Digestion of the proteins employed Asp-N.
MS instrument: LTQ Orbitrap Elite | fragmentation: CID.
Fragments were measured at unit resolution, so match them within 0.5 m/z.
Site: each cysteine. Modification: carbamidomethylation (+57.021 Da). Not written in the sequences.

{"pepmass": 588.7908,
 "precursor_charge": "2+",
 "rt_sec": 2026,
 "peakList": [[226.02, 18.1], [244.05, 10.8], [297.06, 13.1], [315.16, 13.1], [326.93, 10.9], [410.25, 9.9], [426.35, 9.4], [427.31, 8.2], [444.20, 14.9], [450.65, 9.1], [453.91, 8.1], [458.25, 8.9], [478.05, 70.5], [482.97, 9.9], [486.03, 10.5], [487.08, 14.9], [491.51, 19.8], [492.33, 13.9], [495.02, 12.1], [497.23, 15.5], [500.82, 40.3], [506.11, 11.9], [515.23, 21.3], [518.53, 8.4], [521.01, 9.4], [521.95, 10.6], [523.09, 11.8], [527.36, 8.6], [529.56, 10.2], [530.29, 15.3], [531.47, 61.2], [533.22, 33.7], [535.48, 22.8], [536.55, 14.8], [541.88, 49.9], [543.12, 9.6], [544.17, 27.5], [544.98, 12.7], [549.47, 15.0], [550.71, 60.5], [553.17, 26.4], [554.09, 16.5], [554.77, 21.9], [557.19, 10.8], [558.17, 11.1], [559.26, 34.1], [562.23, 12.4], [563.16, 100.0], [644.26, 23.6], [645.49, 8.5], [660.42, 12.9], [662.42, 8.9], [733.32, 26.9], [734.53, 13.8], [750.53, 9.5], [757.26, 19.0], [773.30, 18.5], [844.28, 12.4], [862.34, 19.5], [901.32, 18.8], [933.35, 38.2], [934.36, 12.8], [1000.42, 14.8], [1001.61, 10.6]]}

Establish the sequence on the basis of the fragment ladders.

In neutral form, the 2+ precursor at m/z 588.7908 has a mass of 1175.567 Da.

y series, read from the C-terminus, beginning at water plus a proton (19.018):
y(n) 533.22: +514.20 = a stretch that the mass alone does not identify
y(n) 662.42: +129.20 = E
y(n) 733.32: +70.90 = A
y(n) 862.34: +129.02 = E
y(n) 933.35: +71.01 = A
Difference between MH+ and the last y ion: 243.22 = a gap consistent with D + K/Q, or E + N, or G + W, or R + S

b fragments, read from the N-terminus, starting with one proton (1.007):
b2 244.05: +243.04 = a gap consistent with D + K/Q, or E + N, or G + W, or R + S
b3 315.16: +71.11 = A
b4 444.20: +129.04 = E
b5 515.23: +71.03 = A
b6 644.26: +129.03 = E
b7 773.30: +129.04 = E
b8 901.32: +128.02 = K/Q
b9 1000.42: +99.10 = V
Subtract the last b ion from the whole peptide (MH+, less water): 158.14 = a gap consistent with A + S, or G + T

What the steps support is [243.04]AEAEE(K/Q)V[158.14]; they leave the rest open.

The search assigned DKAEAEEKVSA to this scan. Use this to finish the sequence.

DK weighs 243.122, for the gap of 243.04.
SA weighs 158.069, for the gap of 158.14.
Total: 1175.567 Da calculated, 1175.567 Da from the precursor.

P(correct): 99%
Identified fragments: b2-H2O at 226.02, b2 at 244.05, b3-H2O at 297.06, b3 at 315.16, b4 at 444.20, b5-H2O at 497.23, b9++ at 500.82, b5 at 515.23, y10++ at 531.47, y5 at 533.22, b6 at 644.26, y6 at 662.42, y7 at 733.32, b7 at 773.30, y8 at 862.34, b8 at 901.32, y9 at 933.35, y9 iso1 at 934.36, b9 at 1000.42, b9 iso1 at 1001.61